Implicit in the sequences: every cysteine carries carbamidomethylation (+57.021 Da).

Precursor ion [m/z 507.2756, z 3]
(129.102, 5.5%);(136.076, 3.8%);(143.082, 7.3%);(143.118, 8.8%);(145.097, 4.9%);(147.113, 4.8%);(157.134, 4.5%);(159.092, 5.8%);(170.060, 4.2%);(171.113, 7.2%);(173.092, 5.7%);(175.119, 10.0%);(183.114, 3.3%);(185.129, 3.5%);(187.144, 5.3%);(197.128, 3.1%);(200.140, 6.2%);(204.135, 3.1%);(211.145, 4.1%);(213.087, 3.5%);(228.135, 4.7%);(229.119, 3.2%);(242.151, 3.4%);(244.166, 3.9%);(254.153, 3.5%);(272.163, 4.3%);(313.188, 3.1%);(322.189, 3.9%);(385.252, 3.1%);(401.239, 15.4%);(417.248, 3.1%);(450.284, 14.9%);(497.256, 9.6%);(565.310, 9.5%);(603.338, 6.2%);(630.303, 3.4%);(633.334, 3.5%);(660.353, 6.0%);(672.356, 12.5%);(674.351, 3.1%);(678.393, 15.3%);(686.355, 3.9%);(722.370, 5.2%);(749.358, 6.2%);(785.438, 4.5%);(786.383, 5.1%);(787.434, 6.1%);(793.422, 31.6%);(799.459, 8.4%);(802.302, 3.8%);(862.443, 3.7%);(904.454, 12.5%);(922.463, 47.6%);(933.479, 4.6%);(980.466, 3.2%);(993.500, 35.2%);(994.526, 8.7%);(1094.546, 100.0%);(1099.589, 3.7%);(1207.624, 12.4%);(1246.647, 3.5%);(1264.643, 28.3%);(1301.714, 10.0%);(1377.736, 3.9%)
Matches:
#1 AALGITAEDLDKFR - very high, 99%
Mods: none
Theoretical neutral mass: 1518.8042 Da
Mass error: +0.5 ppm
Matched intensity: 67%
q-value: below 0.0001
Order not fixed by the main ion series: none
Assigned peaks:
- 175.12: y(1)
- 322.19: y(2)
- 450.28: y(3)
- 565.31: y(4)
- 678.39: y(5)
- 793.42: y(6)
- 922.46: y(7)
- 993.50: y(8)
- 497.26: y(8)^2+
- 1094.55: y(9)
- 1207.62: y(10)
- 1264.64: y(11)
- 1377.74: y(12)
- 143.08: b(2)
- 313.19: b(4)
- 904.45: y(7)-H2O
- 1246.65: y(11)-H2O
- 143.12: int. LG-CO
- 145.10: int. TA-CO
- 157.13: int. AL-CO
- 171.11: int. LG
- 173.09: int. TA
- 185.13: int. AL
- 229.12: int. DL
- 242.15: int. ALG
- 254.15: int. GIT-H2O
- 272.16: int. GIT

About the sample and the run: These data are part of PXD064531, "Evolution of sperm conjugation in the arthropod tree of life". Conditions of this sample: organism: Cuerna striata; material: spermatostyles (pooled from several males); extract: SDS-PAGE gel slice, in-gel tryptic digest; fraction: gel slice 4. The peptides result from digestion with trypsin. MS used: Orbitrap Fusion Lumos.